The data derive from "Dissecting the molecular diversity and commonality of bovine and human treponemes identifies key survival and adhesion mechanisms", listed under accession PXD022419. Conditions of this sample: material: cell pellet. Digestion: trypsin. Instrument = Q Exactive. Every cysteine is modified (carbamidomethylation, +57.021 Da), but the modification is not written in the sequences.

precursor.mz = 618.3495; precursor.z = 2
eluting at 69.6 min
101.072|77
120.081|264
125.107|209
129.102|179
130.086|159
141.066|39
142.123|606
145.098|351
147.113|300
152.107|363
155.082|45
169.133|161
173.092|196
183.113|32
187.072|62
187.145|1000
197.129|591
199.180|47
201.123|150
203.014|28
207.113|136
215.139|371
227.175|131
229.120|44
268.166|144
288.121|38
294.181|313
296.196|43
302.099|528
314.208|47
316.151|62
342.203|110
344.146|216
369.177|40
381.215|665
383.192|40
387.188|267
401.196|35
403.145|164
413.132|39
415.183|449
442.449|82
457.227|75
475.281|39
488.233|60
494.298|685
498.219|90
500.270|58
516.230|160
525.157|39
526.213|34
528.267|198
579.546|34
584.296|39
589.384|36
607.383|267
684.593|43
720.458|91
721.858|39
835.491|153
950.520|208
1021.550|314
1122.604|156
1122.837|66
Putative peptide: LTADDIILSFK 0.99
PTMs: none; Formula: C57H94N12O18; Theoretical neutral mass: 1234.6809 Da; Explained intensity: 76%; Backbone bonds with an ion: 10 of 10; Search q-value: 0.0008
Matched peaks: 120.081: immonium F, 129.102: y1-H2O, 130.086: y1-NH3, 145.098: int TA-CO, 147.113: y1, 155.082: int TA-H2O, 173.092: int TA, 183.113: int LS-H2O, 187.072: int AD, 187.145: a2, 197.129: b2-H2O, 199.180: int II-CO, 201.123: int LS, 215.139: b2, 227.175: int II, 229.120: int DI, 268.166: b3-H2O, 288.121: int TAD, 294.181: y2, 296.196: int ILS-H2O, 302.099: int ADD, 314.208: int ILS, 342.203: int DII, 344.146: int DDI, 381.215: y3, 383.192: b4-H2O, 403.145: int TADD, 415.183: int ADDI, 457.227: int DDII, 488.233: a5, 494.298: y4, 498.219: b5-H2O, 516.230: b5, 607.383: y5, 835.491: y7, 950.520: y8, 1021.550: y9, 1122.604: y10